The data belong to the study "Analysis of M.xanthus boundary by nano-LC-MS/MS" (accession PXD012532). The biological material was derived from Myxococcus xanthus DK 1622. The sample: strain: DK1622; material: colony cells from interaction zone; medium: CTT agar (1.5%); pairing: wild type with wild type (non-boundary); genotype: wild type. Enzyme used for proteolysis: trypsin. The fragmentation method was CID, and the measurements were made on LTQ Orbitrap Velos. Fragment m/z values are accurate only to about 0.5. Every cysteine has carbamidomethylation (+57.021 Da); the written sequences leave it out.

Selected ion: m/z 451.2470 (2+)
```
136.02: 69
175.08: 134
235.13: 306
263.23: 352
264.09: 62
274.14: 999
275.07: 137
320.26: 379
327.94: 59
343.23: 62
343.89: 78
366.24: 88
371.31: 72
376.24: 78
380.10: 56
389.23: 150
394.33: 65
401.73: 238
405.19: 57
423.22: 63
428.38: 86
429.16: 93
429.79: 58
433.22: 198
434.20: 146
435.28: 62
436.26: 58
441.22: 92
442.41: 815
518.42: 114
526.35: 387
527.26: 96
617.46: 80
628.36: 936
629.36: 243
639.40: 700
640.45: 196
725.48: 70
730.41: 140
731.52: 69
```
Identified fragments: 175.08: y1, 274.14: y2, 389.23: y3, 526.35: y4, 639.40: y5, 320.26: y5^2, 401.73: y6^2, 263.23: b2, 376.24: b3, 628.36: b5, 371.31: y3-H2O, 235.13: a2, 442.41: prec-H2O^2, 136.02: imm Y, 527.26: y4 M+1, 629.36: b5 M+1, 640.45: y5 M+1
Possible peptides:
1. VYLHDVR, high
PTMs: none
Elemental formula: C41H64N12O11
Theoretical neutral mass: 900.4818 Da
Precursor error: -2.6 ppm
Bond coverage: 6 of 6
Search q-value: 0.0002
Taxon: Myxococcus xanthus
Neutral mass: 900.479 Da
Order taken from the database: none